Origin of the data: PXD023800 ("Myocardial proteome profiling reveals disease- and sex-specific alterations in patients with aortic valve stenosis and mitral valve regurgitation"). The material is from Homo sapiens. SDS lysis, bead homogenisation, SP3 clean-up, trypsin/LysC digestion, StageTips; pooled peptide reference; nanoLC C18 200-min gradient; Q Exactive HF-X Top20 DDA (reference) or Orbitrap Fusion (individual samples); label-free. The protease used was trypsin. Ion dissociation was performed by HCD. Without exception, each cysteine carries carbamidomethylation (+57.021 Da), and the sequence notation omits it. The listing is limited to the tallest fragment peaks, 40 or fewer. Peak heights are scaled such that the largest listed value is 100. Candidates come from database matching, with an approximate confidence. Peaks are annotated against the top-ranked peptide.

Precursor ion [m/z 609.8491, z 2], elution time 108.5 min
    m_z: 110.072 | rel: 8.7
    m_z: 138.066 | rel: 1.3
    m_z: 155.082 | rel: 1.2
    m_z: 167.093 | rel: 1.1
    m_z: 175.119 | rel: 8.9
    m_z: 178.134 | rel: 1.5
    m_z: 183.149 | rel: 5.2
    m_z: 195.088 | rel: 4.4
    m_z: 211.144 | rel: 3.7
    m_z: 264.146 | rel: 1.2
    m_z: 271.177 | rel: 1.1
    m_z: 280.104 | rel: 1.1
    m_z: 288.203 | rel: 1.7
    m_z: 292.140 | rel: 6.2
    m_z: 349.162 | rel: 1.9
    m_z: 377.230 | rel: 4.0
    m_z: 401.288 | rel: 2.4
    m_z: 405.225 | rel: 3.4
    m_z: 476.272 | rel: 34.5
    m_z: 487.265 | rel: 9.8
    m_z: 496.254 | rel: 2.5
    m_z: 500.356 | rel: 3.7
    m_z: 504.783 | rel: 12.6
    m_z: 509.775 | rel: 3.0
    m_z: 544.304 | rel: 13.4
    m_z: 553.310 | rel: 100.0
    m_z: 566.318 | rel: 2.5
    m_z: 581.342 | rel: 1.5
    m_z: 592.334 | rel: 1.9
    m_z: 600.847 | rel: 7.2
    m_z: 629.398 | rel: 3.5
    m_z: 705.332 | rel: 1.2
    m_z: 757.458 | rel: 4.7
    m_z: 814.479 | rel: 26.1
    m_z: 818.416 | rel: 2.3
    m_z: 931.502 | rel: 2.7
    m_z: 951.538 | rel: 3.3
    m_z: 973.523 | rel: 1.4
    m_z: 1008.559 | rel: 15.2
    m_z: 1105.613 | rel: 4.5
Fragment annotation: 175.119 = y1, 288.203 = y2, 401.288 = y3, 500.356 = y4, 629.398 = y5, 757.458 = y6, 814.479 = y7, 951.538 = y8, 476.272 = y8++, 1008.559 = y9, 504.783 = y9++, 1105.613 = y10, 553.310 = y10++, 211.144 = b2, 405.225 = b4, 818.416 = b8, 931.502 = b9, 271.177 = y2-NH3, 544.304 = y10-H2O++, 183.149 = a2, 377.230 = a4, 600.847 = prec-H2O++, 155.082 = internal PG, 167.093 = internal GH-CO, 195.088 = internal GH, 292.140 = internal PGH, 349.162 = internal PGHG, 110.072 = imm H
Hits:
- IPGHGQEVLIR, probability 0.99
Mods: none; Molecular formula: C54H91N17O15; Theoretical neutral mass: 1217.6881 Da; Matched intensity: 91%; From protein: Myoglobin (MB, P02144); Location: 22-32; Species: Homo sapiens; Order not shown by the fragments: none